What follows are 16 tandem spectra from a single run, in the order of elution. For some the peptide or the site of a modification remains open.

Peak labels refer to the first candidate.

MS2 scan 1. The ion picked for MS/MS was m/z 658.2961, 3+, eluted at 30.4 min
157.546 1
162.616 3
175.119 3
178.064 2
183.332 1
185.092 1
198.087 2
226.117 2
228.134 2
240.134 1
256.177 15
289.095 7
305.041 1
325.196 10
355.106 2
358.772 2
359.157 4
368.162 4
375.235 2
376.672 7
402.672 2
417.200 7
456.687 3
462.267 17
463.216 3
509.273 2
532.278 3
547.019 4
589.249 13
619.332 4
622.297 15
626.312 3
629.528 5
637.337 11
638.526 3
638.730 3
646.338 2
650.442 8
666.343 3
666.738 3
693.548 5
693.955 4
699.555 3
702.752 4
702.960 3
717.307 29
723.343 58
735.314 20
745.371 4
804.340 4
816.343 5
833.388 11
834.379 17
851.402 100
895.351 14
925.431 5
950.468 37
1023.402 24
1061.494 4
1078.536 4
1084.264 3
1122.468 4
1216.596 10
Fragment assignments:
y1+: 175.119
int(PS): 185.092
int(QV): 228.134
b2+: 256.177
int(QC(cam)): 289.095
b3-H3PO4+: 325.196
b6-H2O++: 359.157
b6++: 368.162
y3+: 375.235
y7-H2O++: 417.200
y4+: 462.267
b8-H3PO4++: 463.216
b5-H2O+: 589.249
y5+: 622.297
b6-H3PO4+: 637.337
b6-H2O+: 717.307
y6+: 723.343
b6+: 735.314
y7-H2O+: 833.388
y7-NH3+: 834.379
y7+: 851.402
b7+: 895.351
b8-H3PO4+: 925.431
y8+: 950.468
b8+: 1023.402
y9-NH3+: 1061.494
y9+: 1078.536
b9+: 1122.468
Best match: RVS(ph)PSQC(cam)QVQTC(cam)SSLR
How sure: 0.98
Other candidates: none found
Mass error: +0.4 ppm
Cleavages seen: 10 of 15
Residues whose order the peaks leave open: R1-V2, S3-Q6, S14-L15

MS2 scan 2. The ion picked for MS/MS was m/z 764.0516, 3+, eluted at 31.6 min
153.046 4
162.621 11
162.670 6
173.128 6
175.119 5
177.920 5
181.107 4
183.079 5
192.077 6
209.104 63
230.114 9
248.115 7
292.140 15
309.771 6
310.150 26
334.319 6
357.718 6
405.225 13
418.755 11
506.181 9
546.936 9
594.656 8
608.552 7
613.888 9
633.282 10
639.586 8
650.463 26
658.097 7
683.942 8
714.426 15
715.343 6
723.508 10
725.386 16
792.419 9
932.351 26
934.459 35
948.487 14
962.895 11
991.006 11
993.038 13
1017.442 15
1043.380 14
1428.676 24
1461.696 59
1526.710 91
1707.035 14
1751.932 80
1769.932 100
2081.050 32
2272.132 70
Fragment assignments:
a2+: 181.107
b2+: 209.104
b3-H2O+: 292.140
b3+: 310.150
y6++: 357.718
b4-H2O+: 405.225
y6+: 714.426
y17++: 934.459
y18++: 991.006
y17-H3PO4+: 1769.932
Best match: AHTLPATVSLTTESS(ph)PGKREK
How sure: 0.35
Other candidates: AHTLPATVSLTTES(ph)SPGKREK (prob. 0.05); AHTLPATVS(ph)LTTESSPGKREK (prob. 0.05); another sequence or form (prob. 0.55)
The doubt is over which residue is modified.

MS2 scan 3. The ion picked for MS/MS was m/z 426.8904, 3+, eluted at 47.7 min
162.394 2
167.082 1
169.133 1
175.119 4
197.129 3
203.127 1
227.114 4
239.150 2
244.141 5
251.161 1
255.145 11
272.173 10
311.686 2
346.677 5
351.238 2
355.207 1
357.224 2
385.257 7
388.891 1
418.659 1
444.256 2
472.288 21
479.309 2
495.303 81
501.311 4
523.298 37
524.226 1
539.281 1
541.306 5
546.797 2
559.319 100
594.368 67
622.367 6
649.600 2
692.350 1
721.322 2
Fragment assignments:
int(PV-CO): 169.133
y1+: 175.119
int(PV): 197.129
b2-NH3+: 227.114
b2+: 244.141
y2-NH3+: 255.145
y2+: 272.173
b6-H3PO4++: 311.686
b7-H3PO4++: 355.207
b3+: 357.224
y3+: 385.257
y4+: 472.288
b5-H3PO4+: 523.298
b4+: 524.226
y5-H2O+: 541.306
y5+: 559.319
b6-H3PO4+: 622.367
Best match: SRLS(ph)PVSSLPR
How sure: 0.99
Other candidates: none found
Mass error: +0.1 ppm
Cleavages seen: 8 of 10
Residues whose order the peaks leave open: S1-R2, P5-V6

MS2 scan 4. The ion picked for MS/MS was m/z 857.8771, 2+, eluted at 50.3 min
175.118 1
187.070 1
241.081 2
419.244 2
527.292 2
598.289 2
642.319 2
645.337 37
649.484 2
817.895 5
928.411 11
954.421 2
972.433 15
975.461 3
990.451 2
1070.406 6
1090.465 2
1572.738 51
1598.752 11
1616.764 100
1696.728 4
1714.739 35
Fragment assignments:
y1+: 175.118
y3+: 419.244
b5-H3PO4+: 527.292
b6-H3PO4+: 642.319
y5+: 645.337
b9-H3PO4+: 972.433
y8+: 975.461
b9+: 1070.406
y9+: 1090.465
p+: 1714.739
Best match: SRLTS(ph)DNTDPEIMR
How sure: 0.50
Other candidates: S(ph)RLTSDNTDPEIMR (prob. 0.30); SRLT(ph)SDNTDPEIMR (prob. 0.10)
The doubt is over which residue is modified.

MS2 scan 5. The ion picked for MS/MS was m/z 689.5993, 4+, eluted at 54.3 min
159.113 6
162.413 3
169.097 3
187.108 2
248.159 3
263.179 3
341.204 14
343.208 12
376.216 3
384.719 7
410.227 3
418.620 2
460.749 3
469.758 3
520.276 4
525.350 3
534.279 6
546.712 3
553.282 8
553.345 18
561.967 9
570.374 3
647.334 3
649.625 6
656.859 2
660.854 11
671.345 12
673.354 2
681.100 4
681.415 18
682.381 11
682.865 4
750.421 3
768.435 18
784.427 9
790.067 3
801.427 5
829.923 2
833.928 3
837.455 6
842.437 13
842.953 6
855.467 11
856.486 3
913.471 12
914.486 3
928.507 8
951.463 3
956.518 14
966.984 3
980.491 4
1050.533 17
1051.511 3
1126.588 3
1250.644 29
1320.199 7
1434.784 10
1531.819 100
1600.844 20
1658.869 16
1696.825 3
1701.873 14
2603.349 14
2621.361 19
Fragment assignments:
a2+: 159.113
b2-H2O+: 169.097
b2+: 187.108
y2+: 248.159
b6++: 341.204
b3+: 343.208
y4+: 376.216
b7++: 384.719
b9-H2O++: 469.758
b10-H2O++: 520.276
a5+: 525.350
b5+: 553.345
y7+: 671.345
b7-H2O+: 750.421
b7+: 768.435
y8+: 784.427
b8-H2O+: 837.455
b8+: 855.467
y9+: 913.471
b9+: 956.518
y10+: 1050.533
b11-H3PO4+: 1126.588
y12+: 1250.644
y14+: 1434.784
y15+: 1531.819
y16-H3PO4+: 1600.844
y17-H3PO4+: 1701.873
Best match: SVRPIQSSTTS(ph)PAISIHELGHTGATK
How sure: 0.55
Other candidates: SVRPIQSSTT(ph)SPAISIHELGHTGATK (prob. 0.20); SVRPIQSST(ph)TSPAISIHELGHTGATK (prob. 0.20)
The doubt is over which residue is modified.

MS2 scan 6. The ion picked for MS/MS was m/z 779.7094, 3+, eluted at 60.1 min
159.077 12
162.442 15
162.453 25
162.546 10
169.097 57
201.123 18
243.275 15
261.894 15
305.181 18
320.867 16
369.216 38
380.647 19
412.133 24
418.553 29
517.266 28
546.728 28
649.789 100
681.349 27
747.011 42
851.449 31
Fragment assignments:
b2+: 169.097
y3+: 305.181
b4+: 369.216
y5+: 517.266
Best match: APISPGLDVKGTT(ph)PPKT(ph)PDTGK
How sure: 0.15
Other candidates: APIS(ph)PGLDVKGTT(ph)PPKTPDTGK (prob. 0.10); APIS(ph)PGLDVKGTTPPKT(ph)PDTGK (prob. 0.10); APISPGLDVKGT(ph)TPPKT(ph)PDTGK (prob. 0.05); another sequence or form (prob. 0.60)
The doubt is over which residue is modified.

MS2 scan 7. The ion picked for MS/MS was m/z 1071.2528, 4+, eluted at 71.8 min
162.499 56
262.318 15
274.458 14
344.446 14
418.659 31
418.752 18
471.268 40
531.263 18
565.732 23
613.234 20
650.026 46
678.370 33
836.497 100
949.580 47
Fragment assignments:
b8++: 418.752
y4+: 471.268
b12++: 678.370
b8+: 836.497
b9+: 949.580
Best match: RPTPATLVIYNEPSASGDDKQTTSNQTEAQSDQLS(ph)PAQR
How sure: 0.50
Other candidates: RPTPATLVIYNEPSASGDDKQTTSNQTEAQS(ph)DQLSPAQR (prob. 0.05); another sequence or form (prob. 0.45)
The doubt is over which residue is modified.

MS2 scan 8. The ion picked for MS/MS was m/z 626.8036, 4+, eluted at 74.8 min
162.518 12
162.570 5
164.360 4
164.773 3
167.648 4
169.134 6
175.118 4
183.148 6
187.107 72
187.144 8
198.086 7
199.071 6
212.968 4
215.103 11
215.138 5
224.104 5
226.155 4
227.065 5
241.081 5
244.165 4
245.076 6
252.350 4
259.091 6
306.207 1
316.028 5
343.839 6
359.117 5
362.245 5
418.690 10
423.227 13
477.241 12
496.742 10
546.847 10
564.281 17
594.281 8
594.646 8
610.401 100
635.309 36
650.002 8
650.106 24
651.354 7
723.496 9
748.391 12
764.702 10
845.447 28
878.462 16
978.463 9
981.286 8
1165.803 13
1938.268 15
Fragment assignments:
y1+: 175.118
a2+: 187.107
b2+: 215.103
y8++: 423.227
y4+: 477.241
y6+: 635.309
y7+: 748.391
y8+: 845.447
Best match: DVEDEETWIREKEPIASSTNR
How sure: 0.90
Other candidates: none found
Mass error: +1.0 ppm
Cleavages seen: 6 of 20
Residues whose order the peaks leave open: D1-V2, E3-E13, A16-S17, S18-N20

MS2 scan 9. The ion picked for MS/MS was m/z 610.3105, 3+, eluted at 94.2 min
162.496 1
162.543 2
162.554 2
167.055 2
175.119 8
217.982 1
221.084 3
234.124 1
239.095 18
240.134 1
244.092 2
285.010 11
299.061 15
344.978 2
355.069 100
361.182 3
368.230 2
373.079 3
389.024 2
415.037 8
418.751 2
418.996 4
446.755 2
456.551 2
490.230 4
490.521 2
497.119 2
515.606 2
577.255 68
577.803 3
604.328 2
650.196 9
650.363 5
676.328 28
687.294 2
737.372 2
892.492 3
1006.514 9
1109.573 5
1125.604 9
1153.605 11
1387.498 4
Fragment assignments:
y1+: 175.119
y3+: 361.182
b8++: 446.755
y4+: 490.230
y5+: 577.255
b6+: 650.363
y6+: 676.328
b8+: 892.492
b9+: 1006.514
a10+: 1125.604
b10+: 1153.605
Best match: DKLHGVLENFVSEADR
How sure: 0.99
Other candidates: none found
Mass error: -1.0 ppm
Cleavages seen: 8 of 15
Residues whose order the peaks leave open: D1-V6, L7-E8, A14-D15

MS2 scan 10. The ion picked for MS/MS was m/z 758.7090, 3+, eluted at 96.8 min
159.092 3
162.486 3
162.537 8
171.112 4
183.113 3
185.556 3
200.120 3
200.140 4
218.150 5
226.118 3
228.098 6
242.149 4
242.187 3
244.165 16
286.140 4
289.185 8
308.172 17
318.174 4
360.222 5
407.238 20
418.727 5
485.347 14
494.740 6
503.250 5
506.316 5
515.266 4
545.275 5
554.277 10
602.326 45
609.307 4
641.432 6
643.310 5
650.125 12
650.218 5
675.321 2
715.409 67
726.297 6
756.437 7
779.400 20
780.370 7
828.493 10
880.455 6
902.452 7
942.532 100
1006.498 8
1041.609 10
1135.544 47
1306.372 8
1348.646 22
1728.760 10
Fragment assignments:
b2+: 171.112
y2-H2O+: 200.140
y2+: 218.150
y3+: 289.185
b3+: 308.172
y4+: 360.222
b4+: 407.238
b5+: 506.316
y6+: 602.326
y7+: 715.409
b8+: 779.400
b15++: 780.370
y8+: 828.493
b9+: 880.455
y9+: 942.532
b11-H3PO4+: 1006.498
y10+: 1041.609
b12-H3PO4+: 1135.544
b14-H3PO4+: 1348.646
Best match: GIHVVDGTTGS(ph)EVNLLNQAAAK
How sure: 0.90
Other candidates: GIHVVDGTT(ph)GSEVNLLNQAAAK (prob. 0.05)
The doubt is over which residue is modified.
Mass error: -0.1 ppm
Cleavages seen: 14 of 21
Residues whose order the peaks leave open: G1-I2, D6-T8, G10-E12, N17-Q18, A21-K22

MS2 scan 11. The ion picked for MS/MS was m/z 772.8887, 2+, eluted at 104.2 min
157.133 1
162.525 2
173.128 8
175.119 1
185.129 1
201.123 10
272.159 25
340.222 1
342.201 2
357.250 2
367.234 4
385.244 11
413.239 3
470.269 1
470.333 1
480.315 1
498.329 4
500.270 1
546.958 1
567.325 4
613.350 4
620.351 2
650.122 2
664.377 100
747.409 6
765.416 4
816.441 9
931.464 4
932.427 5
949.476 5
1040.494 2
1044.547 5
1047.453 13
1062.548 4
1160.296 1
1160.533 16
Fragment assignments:
int(LA-CO): 157.133
a2+: 173.128
y1+: 175.119
int(LA): 185.129
b2+: 201.123
b3+: 272.159
int(LLD): 342.201
a4+: 357.250
b4-H2O+: 367.234
b4+: 385.244
int(ALLD): 413.239
y4+: 470.269
a5+: 470.333
b5-H2O+: 480.315
b5+: 498.329
y5+: 567.325
b6+: 613.350
y6+: 664.377
y7-H3PO4+: 747.409
y8+: 932.427
y9-H3PO4+: 949.476
y9+: 1047.453
y10-H3PO4+: 1062.548
y10+: 1160.533
Best match: SLALLDST(ph)PPPTPR
How sure: 0.65
Other candidates: SLALLDS(ph)TPPPTPR (prob. 0.35)
The doubt is over which residue is modified.

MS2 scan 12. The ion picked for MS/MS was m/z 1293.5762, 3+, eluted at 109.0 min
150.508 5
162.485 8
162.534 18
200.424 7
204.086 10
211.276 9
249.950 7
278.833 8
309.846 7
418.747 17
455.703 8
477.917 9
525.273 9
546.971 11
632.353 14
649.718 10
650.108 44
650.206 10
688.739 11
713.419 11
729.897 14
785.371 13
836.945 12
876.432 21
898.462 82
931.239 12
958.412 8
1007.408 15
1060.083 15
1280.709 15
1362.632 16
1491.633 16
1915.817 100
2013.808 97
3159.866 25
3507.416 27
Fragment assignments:
y6+: 632.353
b8+: 785.371
y8+: 876.432
b9+: 898.462
y17-H3PO4++: 958.412
y17++: 1007.408
y12+: 1362.632
y17-H3PO4+: 1915.817
y17+: 2013.808
Best match: VQGEAVSNIPENTQTPTVPEES(ph)EEEEVDETGVEVK
How sure: 0.60
Other candidates: another sequence or form (prob. 0.40)

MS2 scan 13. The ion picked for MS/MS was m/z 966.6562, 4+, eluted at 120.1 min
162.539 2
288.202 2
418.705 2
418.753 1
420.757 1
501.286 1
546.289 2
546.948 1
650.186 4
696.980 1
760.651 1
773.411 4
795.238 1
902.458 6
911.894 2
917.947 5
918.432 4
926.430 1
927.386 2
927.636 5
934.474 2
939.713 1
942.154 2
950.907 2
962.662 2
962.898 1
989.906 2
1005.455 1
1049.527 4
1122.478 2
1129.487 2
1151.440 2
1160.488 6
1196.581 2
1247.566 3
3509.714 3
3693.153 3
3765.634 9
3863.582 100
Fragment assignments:
y2+: 288.202
y4+: 546.289
y6+: 773.411
y7+: 902.458
p-H3PO4++++: 942.154
y8+: 1049.527
y17++: 1129.487
y9+: 1196.581
y19++: 1247.566
p+: 3863.582
Best match: S(ph)AKDSDDDEEVVHVDRDHFM(ox)DEFFEQVEEIR
How sure: 0.55
Other candidates: SAKDS(ph)DDDEEVVHVDRDHFM(ox)DEFFEQVEEIR (prob. 0.35)
The doubt is over which residue is modified.

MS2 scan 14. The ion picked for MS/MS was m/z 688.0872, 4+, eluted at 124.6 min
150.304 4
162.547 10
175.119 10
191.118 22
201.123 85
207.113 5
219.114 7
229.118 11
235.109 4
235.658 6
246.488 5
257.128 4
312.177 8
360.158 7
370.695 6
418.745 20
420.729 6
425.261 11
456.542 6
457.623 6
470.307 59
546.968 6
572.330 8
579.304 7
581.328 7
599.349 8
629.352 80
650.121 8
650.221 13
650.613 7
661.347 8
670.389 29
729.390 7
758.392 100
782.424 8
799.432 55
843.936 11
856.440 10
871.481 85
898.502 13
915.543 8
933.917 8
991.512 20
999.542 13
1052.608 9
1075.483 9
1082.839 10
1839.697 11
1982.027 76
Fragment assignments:
y1+: 175.119
int(LS): 201.123
y2+: 312.177
y6-H2O++: 370.695
y3+: 425.261
y4+: 572.330
y10++: 579.304
y5+: 629.352
y18+++: 661.347
y6+: 758.392
y7+: 871.481
y18++: 991.512
y8+: 999.542
y18+: 1982.027
Best match: GSQS(ph)NTLPAKGQETLSAQLEGFLHR
How sure: 0.40
Other candidates: GS(ph)QSNTLPAKGQETLSAQLEGFLHR (prob. 0.30); GSQSNT(ph)LPAKGQETLSAQLEGFLHR (prob. 0.20)
The doubt is over which residue is modified.

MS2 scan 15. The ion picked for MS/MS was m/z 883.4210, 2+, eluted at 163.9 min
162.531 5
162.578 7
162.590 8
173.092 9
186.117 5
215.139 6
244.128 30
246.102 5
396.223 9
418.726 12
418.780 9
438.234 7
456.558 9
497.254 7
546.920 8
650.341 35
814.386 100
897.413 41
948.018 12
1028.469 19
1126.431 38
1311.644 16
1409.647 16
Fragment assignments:
b2+: 173.092
b3+: 244.128
b5-H2O+: 396.223
y6+: 814.386
y7-H3PO4+: 897.413
y8-H3PO4+: 1028.469
y8+: 1126.431
y11-H3PO4+: 1311.644
y11+: 1409.647
Best match: TAAIGLLMT(ph)PY(ph)VVTR
How sure: 0.90
Other candidates: none found
Mass error: -0.7 ppm
Cleavages seen: 5 of 14
Residues whose order the peaks leave open: T1-A2, G5-L7, M8-T9, P10-R15

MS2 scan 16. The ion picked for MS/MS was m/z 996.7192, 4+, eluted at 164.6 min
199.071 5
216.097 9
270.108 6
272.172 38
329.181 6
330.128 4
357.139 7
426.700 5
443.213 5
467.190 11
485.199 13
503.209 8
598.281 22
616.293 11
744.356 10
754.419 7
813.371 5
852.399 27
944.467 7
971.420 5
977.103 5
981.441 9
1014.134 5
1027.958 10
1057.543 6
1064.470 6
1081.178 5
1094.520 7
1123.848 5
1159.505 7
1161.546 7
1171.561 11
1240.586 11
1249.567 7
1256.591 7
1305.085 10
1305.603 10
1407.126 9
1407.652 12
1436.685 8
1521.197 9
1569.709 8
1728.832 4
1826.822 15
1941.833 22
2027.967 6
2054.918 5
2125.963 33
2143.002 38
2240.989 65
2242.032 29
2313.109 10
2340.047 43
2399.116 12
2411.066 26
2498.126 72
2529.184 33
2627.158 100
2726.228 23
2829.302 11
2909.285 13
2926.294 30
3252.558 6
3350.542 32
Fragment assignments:
b2-H2O+: 199.071
int(SQ): 216.097
b3-H2O+: 270.108
y2+: 272.172
y6-H3PO4++: 329.181
b4-H2O+: 357.139
y7++: 426.700
b5-H2O+: 485.199
b5+: 503.209
b6-H2O+: 598.281
b6+: 616.293
b7+: 744.356
y7-H3PO4+: 754.419
b8-H2O+: 813.371
y7+: 852.399
b9+: 944.467
y17++: 971.420
y28+++: 1014.134
y18++: 1027.958
b10+: 1057.543
y10+: 1159.505
y21-H2O++: 1161.546
y11-H2O+: 1240.586
y23++: 1249.567
y35+++: 1256.591
y24-H2O++: 1305.085
y26++: 1407.126
y14+: 1569.709
y16-H3PO4+: 1728.832
y16+: 1826.822
y17+: 1941.833
y19-H3PO4+: 2027.967
y18+: 2054.918
y19+: 2125.963
y20-H3PO4+: 2143.002
y20+: 2240.989
y21-H3PO4+: 2242.032
y22-H3PO4+: 2313.109
y21+: 2340.047
y22+: 2411.066
y23+: 2498.126
y24-H3PO4+: 2529.184
y24+: 2627.158
b26+: 2726.228
y27-H3PO4+: 2829.302
y27-H2O+: 2909.285
y31-H2O+: 3350.542
Best match: ESASQIQSLLNSVESAVDAIDEQHSSVGSYPSKTS(ph)PR
How sure: 0.80
Other candidates: ESASQIQSLLNSVESAVDAIDEQHSSVGSYPS(ph)KTSPR (prob. 0.15); ESASQIQSLLNSVESAVDAIDEQHSSVGSYPSKT(ph)SPR (prob. 0.05)
The doubt is over which residue is modified.

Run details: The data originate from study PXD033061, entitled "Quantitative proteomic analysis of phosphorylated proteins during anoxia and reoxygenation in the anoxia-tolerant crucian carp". The specimen is from Carassius carassius. Experimental condition: material: brain; extract: phosphopeptides (TiO2 enrichment). Digested with trypsin. MS instrument: Q Exactive.